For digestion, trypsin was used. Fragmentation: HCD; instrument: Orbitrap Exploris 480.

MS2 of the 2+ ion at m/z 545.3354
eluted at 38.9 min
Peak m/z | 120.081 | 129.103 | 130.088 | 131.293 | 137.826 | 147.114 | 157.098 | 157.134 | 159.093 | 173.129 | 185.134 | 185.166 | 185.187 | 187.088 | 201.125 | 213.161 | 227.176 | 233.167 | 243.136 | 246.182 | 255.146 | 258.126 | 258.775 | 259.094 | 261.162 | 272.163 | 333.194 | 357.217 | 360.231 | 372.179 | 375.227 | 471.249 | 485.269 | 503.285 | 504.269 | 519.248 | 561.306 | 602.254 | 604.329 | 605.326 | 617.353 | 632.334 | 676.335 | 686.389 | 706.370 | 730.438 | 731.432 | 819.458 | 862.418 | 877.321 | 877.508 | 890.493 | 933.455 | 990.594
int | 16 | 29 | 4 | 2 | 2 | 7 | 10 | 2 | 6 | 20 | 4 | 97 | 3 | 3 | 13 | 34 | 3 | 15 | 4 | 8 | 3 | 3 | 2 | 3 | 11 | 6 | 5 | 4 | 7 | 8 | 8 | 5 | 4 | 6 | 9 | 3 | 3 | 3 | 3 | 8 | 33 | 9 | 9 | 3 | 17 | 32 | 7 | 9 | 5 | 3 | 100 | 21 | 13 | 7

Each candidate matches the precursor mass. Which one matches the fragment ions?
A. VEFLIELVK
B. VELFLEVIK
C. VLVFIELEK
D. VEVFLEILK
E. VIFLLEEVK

Option: E; peptide: VIFLLEEVK. b and y ions matched to peaks: 3 for A, 2 for B, 4 for C, 2 for D and 10 for E.

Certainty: high
Assignments: {"877.51": "y(7)", "185.17": "a(2)", "213.16": "b(2)", "617.35": "y(5)", "730.44": "y(6)", "129.10": "y(1)-H2O", "120.08": "Imm-F", "233.17": "internal IF-CO", "261.16": "internal IF", "504.27": "y(4)", "246.18": "y(2)", "375.23": "y(3)", "372.18": "internal LEE", "360.23": "b(3)", "147.11": "y(1)", "990.59": "y(8)", "471.25": "internal LEEV", "243.14": "internal LE", "357.22": "y(3)-H2O", "130.09": "y(1)-NH3", "259.09": "internal EE", "227.18": "internal LL"}
Another precursor seems to contribute: SLALTWFPR (2+, m/z 545.81): b(2) 201.13, b(3) 272.16, y(4) 605.33, y(5) 706.37, y(6) 819.46, y(7) 890.49